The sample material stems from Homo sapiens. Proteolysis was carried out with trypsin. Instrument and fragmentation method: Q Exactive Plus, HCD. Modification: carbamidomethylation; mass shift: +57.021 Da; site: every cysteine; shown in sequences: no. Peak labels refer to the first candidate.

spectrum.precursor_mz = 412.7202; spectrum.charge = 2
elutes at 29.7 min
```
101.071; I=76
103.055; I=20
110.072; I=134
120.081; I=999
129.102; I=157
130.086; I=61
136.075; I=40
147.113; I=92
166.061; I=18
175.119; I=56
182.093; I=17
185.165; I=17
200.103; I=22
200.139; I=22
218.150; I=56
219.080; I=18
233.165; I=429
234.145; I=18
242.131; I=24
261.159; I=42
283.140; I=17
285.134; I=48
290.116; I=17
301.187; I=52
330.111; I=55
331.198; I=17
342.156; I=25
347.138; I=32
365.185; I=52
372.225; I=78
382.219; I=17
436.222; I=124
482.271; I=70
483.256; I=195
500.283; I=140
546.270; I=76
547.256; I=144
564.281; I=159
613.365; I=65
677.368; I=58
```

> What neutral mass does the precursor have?
Computed: 823.426 Da. Method: (m/z − 1.00728) × 2.

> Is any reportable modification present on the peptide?
Yes (oxidation on M5).

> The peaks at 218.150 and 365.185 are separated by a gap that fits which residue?
The gap equals 147.035 and corresponds to methionine (M) with oxidation, which has a residue mass of 147.035.

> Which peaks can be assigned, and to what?
imm F 120.08; a2 233.17; y5 564.28; y1-H2O 129.10; y5-NH3 547.26; y5-CH4SO 500.28; y4 436.22; y1 147.11; y4-CH4SO 372.23; imm Q 101.07; y6-CH4SO 613.37; y1-NH3 130.09; y6 677.37; y2 218.15; y3 365.19; y3-CH4SO 301.19; b2 261.16; internal-QAM[Oxidation] 347.14; y2-H2O 200.14; internal-QA 200.10; internal-AM[Oxidation] 219.08; internal-AM[Oxidation]A 290.12

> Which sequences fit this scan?
FLQAM[Oxidation]AK, 99%